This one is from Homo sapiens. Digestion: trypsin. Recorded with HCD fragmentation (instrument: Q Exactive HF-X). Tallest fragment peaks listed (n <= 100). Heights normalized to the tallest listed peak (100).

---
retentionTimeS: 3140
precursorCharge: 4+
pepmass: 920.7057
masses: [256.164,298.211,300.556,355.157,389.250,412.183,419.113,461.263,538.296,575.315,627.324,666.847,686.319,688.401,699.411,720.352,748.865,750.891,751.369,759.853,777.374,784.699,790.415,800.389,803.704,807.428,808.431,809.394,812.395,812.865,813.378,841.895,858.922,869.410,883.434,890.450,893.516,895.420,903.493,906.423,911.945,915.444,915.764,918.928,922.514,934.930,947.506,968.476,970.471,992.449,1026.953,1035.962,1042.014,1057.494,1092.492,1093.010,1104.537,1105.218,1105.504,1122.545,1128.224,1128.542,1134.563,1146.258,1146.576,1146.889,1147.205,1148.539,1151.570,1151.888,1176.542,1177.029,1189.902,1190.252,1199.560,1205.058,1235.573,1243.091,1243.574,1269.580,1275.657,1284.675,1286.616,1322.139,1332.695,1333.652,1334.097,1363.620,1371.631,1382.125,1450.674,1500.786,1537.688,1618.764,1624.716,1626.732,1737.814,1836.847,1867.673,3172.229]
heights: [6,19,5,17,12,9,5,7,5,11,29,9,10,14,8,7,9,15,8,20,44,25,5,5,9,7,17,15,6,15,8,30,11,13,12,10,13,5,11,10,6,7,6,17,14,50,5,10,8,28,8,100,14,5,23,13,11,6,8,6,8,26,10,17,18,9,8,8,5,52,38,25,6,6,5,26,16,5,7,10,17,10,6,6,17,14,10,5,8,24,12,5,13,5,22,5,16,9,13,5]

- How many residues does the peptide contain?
  Number of residues: 36.

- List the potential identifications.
  LIAASSRPNQASSEGQFVVLSSSQSEESDLGEGGKK
Posterior probability: 0.99

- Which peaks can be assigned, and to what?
  256.164	int(IAA)
298.211	b(3)
389.250	y(4)
575.315	y(6)
688.401	y(7)
699.411	b(7)
812.865	y(16)^2
869.410	y(17)^2
890.450	y(9)
918.928	y(18)^2
968.476	y(19)^2
1042.014	y(20)^2
1104.537	y(32)^3
1128.224	y(33)^3
1134.563	y(22)^2
1148.539	y(11)
1151.888	y(34)^3
1235.573	y(12)
1322.139	b(26)-H2O^2
1363.620	y(13)
1450.674	y(14)
1537.688	y(15)
1624.716	y(16)
1737.814	y(17)
1836.847	y(18)

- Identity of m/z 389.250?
  That's y(4) at m/z 389.250, in other words the last 4 residues (GGKK), charge 1+.

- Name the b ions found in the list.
  b3 and b7.

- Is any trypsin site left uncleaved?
  Missed after K35; count 1.

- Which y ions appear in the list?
  y4, y6, y7, y9, y11, y12, y13, y14, y15, y16, y17, y18, y19, y20, y22, y32, y33 and y34.